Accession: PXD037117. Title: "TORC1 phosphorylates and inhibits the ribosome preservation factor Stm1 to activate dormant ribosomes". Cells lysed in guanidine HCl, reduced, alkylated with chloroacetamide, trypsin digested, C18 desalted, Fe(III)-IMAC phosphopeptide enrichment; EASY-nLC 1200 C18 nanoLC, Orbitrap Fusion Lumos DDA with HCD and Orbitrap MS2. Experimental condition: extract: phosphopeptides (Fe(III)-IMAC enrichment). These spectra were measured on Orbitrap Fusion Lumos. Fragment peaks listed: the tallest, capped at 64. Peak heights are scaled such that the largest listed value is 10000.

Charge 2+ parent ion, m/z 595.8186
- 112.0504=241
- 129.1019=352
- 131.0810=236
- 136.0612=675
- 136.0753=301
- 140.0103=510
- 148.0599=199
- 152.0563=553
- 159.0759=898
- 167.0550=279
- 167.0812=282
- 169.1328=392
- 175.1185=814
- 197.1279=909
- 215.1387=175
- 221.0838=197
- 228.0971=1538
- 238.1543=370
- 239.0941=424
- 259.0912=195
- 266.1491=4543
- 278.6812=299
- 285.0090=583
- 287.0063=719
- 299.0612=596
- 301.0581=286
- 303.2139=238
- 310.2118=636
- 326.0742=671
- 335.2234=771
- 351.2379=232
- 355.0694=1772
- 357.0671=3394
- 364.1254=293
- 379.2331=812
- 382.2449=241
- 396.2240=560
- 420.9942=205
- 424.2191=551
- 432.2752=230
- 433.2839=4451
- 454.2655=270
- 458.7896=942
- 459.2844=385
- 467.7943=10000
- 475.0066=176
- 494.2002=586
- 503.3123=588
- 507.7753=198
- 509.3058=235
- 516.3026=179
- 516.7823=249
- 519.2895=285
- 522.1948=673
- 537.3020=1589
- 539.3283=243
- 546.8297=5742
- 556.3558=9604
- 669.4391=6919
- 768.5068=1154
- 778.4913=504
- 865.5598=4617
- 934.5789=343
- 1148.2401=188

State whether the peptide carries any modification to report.
Yes. Modification list: phosphorylation on S3.

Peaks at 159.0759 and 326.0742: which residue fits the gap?
The peaks are 166.9983 apart, matching serine (S) with phosphorylation with residue mass 166.9984.

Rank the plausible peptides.
SAS[Phospho]PVLPGVKR
Estimated probability: 99%
Close rivals: nothing close

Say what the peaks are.
y9-H3PO4^2 at 467.7943; y5 at 556.3558; y6 at 669.4391; p-H3PO4^2 at 546.8297; y8 at 865.5598; y8^2 at 433.2839; b6-H3PO4 at 537.3020; b3-H3PO4 at 228.0971; y7 at 768.5068; internal PV at 197.1279; b2 at 159.0759; y1 at 175.1185; y6^2 at 335.2234; b5 at 522.1948; b3 at 326.0742; internal PVL at 310.2118; y10-H3PO4^2 at 503.3123; a5 at 494.2002; b5-H3PO4 at 424.2191; internal PV-CO at 169.1328; y9-H3PO4 at 934.5789; y5^2 at 278.6812; internal S[Phospho]PV at 364.1254; y9^2 at 516.7823; y5-NH3 at 539.3283; internal PGVK at 382.2449; y2 at 303.2139; a2 at 131.0810; y9-H2O^2 at 507.7753

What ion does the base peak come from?
You are looking at y9-H3PO4^2 at m/z 467.7943, which corresponds to the last 9 residues (SPVLPGVKR), charge 2+ after loss of phosphoric acid.